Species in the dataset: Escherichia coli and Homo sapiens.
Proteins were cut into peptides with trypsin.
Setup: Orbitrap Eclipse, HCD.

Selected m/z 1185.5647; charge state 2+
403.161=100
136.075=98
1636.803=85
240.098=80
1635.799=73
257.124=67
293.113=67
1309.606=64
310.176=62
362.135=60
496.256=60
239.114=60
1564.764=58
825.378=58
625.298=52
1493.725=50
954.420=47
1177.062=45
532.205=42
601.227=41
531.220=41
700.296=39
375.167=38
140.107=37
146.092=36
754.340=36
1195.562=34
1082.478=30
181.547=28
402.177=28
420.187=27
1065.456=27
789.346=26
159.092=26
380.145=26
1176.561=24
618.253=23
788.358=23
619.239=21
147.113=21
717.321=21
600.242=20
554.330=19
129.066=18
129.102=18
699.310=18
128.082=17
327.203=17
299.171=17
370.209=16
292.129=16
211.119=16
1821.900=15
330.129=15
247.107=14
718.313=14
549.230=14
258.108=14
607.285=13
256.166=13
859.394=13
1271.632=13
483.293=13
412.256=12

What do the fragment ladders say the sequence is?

From precursor m/z 1185.5647 and charge 2+, the neutral mass comes to 2369.115 Da.

y-ion ladder, read starting at the C-terminus, from H2O plus a proton (19.018):
y1 147.113: +128.095 = K
y2 310.176: +163.063 = Y
y3 496.256: +186.080 = W
y4 625.298: +129.042 = E
y5 754.340: +129.042 = E
y6 825.378: +71.038 = A
y7 954.420: +129.042 = E
y8 1082.478: +128.058 = Q
y9 1195.562: +113.084 = L/I
y10 1309.606: +114.044 = N
y 1493.725: +184.119 = possibly A + L/I (order not shown)
y 1564.764: +71.039 = A
y 1635.799: +71.035 = A
y 1821.900: +186.101 = possibly S + V (order not shown)
Step from the final y ion to the whole peptide (MH+): 548.22 = unidentified residues

b-ion ladder, read starting at the N-terminus, from a single proton (1.007):
b2 257.124: +256.117 = maybe Q + Q
b3 420.187: +163.063 = Y
b4 549.230: +129.043 = E

Together the steps give {256.117}YE{186.101}AA{184.119}NLQEAEEWYK, with each open stretch written as its mass. Mass does not tell L from I, so L stands for either.

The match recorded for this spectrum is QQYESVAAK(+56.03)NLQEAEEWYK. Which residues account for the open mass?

256.117 = QQ (calculated 256.117)
186.101 = SV (calculated 186.100)
184.119 = K(+56.03) (calculated 184.121)
Its calculated mass is 2369.118 Da, and the precursor gives 2369.115.

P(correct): 90%
What each peak is:
| m/z | ion |
|---|---|
| 147.113 | y1 +K |
| 310.176 | y2 +Y |
| 496.256 | y3 +W |
| 625.298 | y4 +E |
| 754.340 | y5 +E |
| 825.378 | y6 +A |
| 954.420 | y7 +E |
| 1082.478 | y8 +Q |
| 1195.562 | y9 +L |
| 1309.606 | y10 +N |
| 1493.725 | y11 +K(+56.03) |
| 1564.764 | y12 +A |
| 1635.799 | y13 +A |
| 1821.900 | y15 +SV |
| 257.124 | b2 +QQ |
| 420.187 | b3 +Y |
| 549.230 | b4 +E |
| 129.102 | y1-H2O |
| 607.285 | y4-H2O |
| 1065.456 | y8-NH3 |
| 239.114 | b2-H2O |
| 240.098 | b2-NH3 |
| 402.177 | b3-H2O |
| 403.161 | b3-NH3 |
| 531.220 | b4-H2O |
| 532.205 | b4-NH3 |
| 618.253 | b5-H2O |
| 619.239 | b5-NH3 |
| 717.321 | b6-H2O |
| 788.358 | b7-H2O |
| 789.346 | b7-NH3 |
| 859.394 | b8-H2O |
| 1271.632 | b11-NH3 |
| 1176.561 | parent-H2O²⁺ |
| 1177.062 | parent-NH3²⁺ |
| 256.166 | int AK(+56.03) |
| 258.108 | int QE |
| 292.129 | int QY |
| 293.113 | int YE |
| 299.171 | int K(+56.03)N |
| 327.203 | int AAK(+56.03) |
| 330.129 | int EAE |
| 362.135 | int YES-H2O |
| 370.209 | int AK(+56.03)N |
| 380.145 | int YES |
| 412.256 | int K(+56.03)NL |
| 483.293 | int AK(+56.03)NL |
| 136.075 | imm. Y |
| 159.092 | imm. W |
| 1636.803 | y13+i |